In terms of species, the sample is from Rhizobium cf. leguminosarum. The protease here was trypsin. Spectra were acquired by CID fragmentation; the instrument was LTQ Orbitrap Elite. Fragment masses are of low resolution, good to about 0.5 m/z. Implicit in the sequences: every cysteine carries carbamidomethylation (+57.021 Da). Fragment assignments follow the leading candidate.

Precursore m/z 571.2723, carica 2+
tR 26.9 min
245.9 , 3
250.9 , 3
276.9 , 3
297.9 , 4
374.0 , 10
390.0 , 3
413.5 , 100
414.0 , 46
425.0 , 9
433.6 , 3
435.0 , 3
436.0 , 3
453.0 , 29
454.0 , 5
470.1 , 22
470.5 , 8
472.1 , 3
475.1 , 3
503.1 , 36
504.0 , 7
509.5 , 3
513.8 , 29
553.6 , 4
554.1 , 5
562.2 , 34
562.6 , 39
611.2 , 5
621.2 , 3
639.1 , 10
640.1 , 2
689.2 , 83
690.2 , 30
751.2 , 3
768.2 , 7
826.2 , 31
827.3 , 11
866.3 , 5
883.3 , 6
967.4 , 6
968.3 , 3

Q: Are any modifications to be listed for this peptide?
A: No, nothing to report.

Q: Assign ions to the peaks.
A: 245.9 -> y2, 374.0 -> y3, 503.1 -> y4, 689.2 -> y5, 826.2 -> y6, 413.5 -> y6^2, 470.1 -> y7^2, 513.8 -> y8^2, 453.0 -> b4, 639.1 -> b5, 768.2 -> b6, 967.4 -> b8, 297.9 -> b3-H2O, 435.0 -> b4-H2O, 621.2 -> b5-H2O, 751.2 -> b6-NH3, 425.0 -> a4, 611.2 -> a5, 562.6 -> p-H2O^2, 454.0 -> b4 13C, 504.0 -> y4 13C, 640.1 -> b5 13C, 690.2 -> y5 13C, 827.3 -> y6 13C, 968.3 -> b8 13C

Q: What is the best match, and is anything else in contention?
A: DSIHWEQAR (high)

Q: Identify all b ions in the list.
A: b4, b5, b6 and b8.